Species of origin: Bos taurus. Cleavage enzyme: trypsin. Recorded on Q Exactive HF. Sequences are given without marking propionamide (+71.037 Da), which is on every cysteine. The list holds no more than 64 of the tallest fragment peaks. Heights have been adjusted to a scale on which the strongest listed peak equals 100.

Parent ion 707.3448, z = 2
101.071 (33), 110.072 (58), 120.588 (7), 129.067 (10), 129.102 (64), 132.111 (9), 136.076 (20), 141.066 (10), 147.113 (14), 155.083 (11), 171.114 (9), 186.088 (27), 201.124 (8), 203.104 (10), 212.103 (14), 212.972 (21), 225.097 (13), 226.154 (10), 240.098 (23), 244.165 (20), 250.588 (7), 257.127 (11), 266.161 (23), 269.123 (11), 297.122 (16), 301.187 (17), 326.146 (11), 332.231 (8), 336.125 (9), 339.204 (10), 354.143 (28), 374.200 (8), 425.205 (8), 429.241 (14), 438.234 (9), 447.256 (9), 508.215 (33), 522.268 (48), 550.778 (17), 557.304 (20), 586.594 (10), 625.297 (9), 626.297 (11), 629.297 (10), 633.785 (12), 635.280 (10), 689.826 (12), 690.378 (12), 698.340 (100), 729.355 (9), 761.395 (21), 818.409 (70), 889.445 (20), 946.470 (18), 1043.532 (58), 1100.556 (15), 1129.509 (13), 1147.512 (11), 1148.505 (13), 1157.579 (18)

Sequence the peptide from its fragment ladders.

A neutral mass of 1412.675 Da follows from the precursor at m/z 707.3448 with charge 2+.

y series, C-terminal residue first, counted from water plus a proton (19.018):
y1 147.113: +128.095 = K
y2 244.165: +97.052 = P
y3 301.187: +57.022 = G
y4 429.241: +128.054 = Q
y ion 557.304: +128.063 = a gap, perhaps Q, or A + G
y ion 761.395: +204.091 = a gap, perhaps F + G
y ion 818.409: +57.014 = G
y ion 889.445: +71.036 = A
y ion 946.470: +57.025 = G
y ion 1043.532: +97.062 = P
y ion 1100.556: +57.024 = G
y ion 1157.579: +57.023 = G
Remaining mass between the last y ion and MH+: 256.10 = tentatively Q + Q

We read the b series from the N-terminus, starting from a proton (1.007):
b2 186.088: +185.081 = a gap, perhaps A + N, or G + Q
b3 257.127: +71.039 = A

That gives <185.081>AGGPGAG<204.091><128.063>QGPK; these steps do not settle the rest.

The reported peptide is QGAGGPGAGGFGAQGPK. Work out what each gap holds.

- QG: calculated 185.080, observed 185.081
- GF: calculated 204.090, observed 204.091
- GA: calculated 128.059, observed 128.063
Its calculated mass is 1412.680 Da, and the precursor gives 1412.675.

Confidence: very high
Peak identities: 147.11 -> y1 +K, 244.17 -> y2 +P, 301.19 -> y3 +G, 429.24 -> y4 +Q, 557.30 -> y6 +GA, 761.40 -> y8 +GF, 818.41 -> y9 +G, 889.45 -> y10 +A, 946.47 -> y11 +G, 1043.53 -> y12 +P, 522.27 -> y12(2+), 1100.56 -> y13 +G, 550.78 -> y13(2+), 1157.58 -> y14 +G, 186.09 -> b2 +QG, 257.13 -> b3 +A, 129.10 -> y1-18, 226.15 -> y2-18, 240.10 -> b3-17, 297.12 -> b4-17, 354.14 -> b5-17, 508.22 -> b7-17, 635.28 -> b9-18, 101.07 -> a1, 698.34 -> prec-18(2+), 129.07 -> GA internal, 155.08 -> GP internal, 212.10 -> GGP internal, 269.12 -> GGPG internal